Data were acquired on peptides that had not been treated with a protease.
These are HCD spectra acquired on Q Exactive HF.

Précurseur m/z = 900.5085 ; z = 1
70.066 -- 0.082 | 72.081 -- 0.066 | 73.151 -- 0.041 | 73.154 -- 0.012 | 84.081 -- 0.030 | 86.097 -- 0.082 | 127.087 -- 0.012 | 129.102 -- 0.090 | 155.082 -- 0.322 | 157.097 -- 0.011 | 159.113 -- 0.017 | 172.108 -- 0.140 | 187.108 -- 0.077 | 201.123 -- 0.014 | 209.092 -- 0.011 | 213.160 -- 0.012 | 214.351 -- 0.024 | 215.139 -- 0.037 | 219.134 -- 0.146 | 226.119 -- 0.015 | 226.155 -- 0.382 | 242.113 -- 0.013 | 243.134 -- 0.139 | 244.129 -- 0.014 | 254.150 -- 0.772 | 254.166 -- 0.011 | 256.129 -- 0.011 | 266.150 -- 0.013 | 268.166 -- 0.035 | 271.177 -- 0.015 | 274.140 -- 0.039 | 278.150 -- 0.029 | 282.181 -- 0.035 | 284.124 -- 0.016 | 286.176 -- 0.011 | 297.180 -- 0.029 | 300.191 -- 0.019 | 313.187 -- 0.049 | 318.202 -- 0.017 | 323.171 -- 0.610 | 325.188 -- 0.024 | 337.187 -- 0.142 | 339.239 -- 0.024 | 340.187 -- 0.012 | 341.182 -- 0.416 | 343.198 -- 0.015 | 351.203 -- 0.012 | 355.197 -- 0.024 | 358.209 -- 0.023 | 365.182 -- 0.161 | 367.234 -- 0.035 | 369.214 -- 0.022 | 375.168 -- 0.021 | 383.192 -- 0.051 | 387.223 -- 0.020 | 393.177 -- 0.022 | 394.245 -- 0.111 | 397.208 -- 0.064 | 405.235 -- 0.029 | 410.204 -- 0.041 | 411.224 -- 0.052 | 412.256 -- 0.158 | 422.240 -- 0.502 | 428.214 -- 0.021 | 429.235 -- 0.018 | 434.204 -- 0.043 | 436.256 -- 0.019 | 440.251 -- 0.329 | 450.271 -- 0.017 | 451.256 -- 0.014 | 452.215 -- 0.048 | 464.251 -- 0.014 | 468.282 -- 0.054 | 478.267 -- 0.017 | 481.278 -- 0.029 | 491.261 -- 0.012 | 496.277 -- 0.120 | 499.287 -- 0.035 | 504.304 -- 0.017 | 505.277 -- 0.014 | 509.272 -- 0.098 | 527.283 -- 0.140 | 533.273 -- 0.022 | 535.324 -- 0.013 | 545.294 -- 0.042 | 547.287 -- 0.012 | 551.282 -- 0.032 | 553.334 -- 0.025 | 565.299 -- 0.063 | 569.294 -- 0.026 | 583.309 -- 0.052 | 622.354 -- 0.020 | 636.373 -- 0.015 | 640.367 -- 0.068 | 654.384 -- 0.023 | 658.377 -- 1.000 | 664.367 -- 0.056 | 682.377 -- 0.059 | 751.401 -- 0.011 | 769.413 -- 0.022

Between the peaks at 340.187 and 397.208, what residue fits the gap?
The interval measures 57.021 and matches glycine (G), residue mass 57.021.

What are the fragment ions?
y(2) at 219.134, y(3) at 318.202, y(4) at 405.235, y(5) at 504.304, y(7) at 658.377, b(2) at 243.134, b(3) at 340.187, b(4) at 397.208, b(5) at 496.277, b(6) at 583.309, b(7) at 682.377, b(8) at 769.413, y(2)-H2O at 201.123, y(3)-H2O at 300.191, y(4)-H2O at 387.223, y(7)-H2O at 640.367, b(5)-H2O at 478.267, b(6)-H2O at 565.299, b(7)-H2O at 664.367, b(8)-H2O at 751.401, a(2) at 215.139, a(4) at 369.214, a(5) at 468.282, a(7) at 654.384, int(GVS-H2O) at 226.119, int(GVS) at 244.129, int(PGV) at 254.150, int(SVS-H2O) at 256.129, int(VSV-H2O) at 268.166, int(SVS) at 274.140, int(EPG) at 284.124, int(VSV) at 286.176, int(PGVS) at 341.182, int(GVSV) at 343.198, int(EPGV) at 383.192, int(PGVSV) at 440.251, int(PGVSVS) at 527.283, Imm-P at 70.066, Imm-V at 72.081, Imm-L/I at 86.097

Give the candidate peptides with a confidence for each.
{"IEPGVSVSL": "99%"}